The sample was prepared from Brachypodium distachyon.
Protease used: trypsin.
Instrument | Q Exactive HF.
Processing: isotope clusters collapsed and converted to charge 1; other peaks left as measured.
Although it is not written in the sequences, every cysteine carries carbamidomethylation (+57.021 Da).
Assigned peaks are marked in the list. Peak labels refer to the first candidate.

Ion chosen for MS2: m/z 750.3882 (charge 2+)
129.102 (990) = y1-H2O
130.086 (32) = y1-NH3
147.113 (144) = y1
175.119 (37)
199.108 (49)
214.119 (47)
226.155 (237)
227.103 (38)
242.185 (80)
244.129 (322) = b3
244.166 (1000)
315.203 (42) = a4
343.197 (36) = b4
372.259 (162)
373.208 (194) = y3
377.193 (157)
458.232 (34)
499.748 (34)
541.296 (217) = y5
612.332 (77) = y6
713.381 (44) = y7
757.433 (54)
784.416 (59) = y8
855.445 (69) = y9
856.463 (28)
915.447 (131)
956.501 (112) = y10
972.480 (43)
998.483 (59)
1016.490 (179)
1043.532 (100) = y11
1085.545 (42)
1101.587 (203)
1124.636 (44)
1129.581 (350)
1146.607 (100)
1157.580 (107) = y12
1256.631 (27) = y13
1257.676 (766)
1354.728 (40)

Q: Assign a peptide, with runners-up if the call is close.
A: SGVVNSTAATAPAPEK (confidence 98%)

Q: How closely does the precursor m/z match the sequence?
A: -0.6 ppm, based on a calculated m/z of 750.3886.

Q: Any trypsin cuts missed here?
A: No, none.

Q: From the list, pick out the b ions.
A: b3 and b4.